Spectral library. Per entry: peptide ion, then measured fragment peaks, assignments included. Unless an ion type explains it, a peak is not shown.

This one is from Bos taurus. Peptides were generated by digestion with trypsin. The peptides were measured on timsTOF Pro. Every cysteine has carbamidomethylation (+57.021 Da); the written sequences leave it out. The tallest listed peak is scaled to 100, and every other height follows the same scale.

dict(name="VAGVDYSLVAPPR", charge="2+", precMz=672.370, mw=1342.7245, mz=[299.210,327.203,343.161,369.226,440.263,442.227,479.216,539.332,578.311,652.419,663.365,739.445,787.393,805.406,902.510,904.490,975.534,1017.533,1116.615,1173.624], height=[38,8,11,100,59,13,8,67,7,35,8,64,18,13,22,8,11,70,7,11], annotation=["a4","b4","internal AGVD","y3","y4","b5","internal DYSL","y5","y11-H2O++","y6","parent-H2O++","y7","b8-H2O","b8","y8","b9","b10","y9","y10","y11"])
Conf.: 99%